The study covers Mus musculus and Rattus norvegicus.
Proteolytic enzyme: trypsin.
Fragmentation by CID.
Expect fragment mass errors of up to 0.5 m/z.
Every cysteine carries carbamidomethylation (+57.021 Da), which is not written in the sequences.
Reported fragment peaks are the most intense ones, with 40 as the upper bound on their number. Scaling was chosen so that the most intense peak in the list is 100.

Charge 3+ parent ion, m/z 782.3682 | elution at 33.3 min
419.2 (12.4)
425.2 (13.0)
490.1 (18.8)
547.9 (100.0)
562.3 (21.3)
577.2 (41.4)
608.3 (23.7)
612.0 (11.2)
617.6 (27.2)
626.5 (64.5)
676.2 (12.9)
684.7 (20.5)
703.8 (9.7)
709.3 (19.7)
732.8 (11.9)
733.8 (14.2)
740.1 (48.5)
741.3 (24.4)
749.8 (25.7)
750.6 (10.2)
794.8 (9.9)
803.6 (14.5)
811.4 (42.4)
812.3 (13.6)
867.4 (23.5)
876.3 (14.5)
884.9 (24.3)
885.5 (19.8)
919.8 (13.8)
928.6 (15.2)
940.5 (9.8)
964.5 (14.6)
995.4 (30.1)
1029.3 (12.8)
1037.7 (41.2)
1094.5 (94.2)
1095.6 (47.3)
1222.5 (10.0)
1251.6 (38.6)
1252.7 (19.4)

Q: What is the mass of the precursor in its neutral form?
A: (m/z − 1.00728) × 3 = 2344.083 Da.

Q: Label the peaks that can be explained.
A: [(419.2, "y3 +M[+15.9949]PR"), (577.2, "y5 +SA"), (811.4, "y7 +AY"), (940.5, "y8 +E"), (1094.5, "y10 +PG"), (547.9, "y10++"), (1222.5, "y11 +Q"), (612.0, "y11++"), (676.2, "y12++ +Q"), (608.3, "b6"), (709.3, "b7 +T"), (867.4, "b9 +SA"), (995.4, "b10 +Q"), (562.3, "b11++ +Q"), (1251.6, "b12 +Q"), (626.5, "b12++"), (703.8, "b14++ +PG"), (803.6, "b16++ +EA"), (884.9, "b17++ +Y"), (928.6, "b18++ +S"), (1037.7, "b20++ +AM[+15.9949]"), (740.1, "y13++ or y6"), (794.8, "b16-NH3++ or b16-H2O++"), (812.3, "y7 M+1"), (1095.6, "y10 M+1"), (1252.7, "b12 M+1")]

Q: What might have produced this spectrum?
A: HAQASLTSAQQQPGEAYSAM[+15.9949]PR 99%

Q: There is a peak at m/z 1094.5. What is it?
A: It is y10 at m/z 1094.5: the last 10 residues (PGEAYSAMPR), charge 1+.

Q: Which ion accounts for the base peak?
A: The peak at m/z 547.9 comes from y10++, that is, the last 10 residues (PGEAYSAMPR), charge 2+.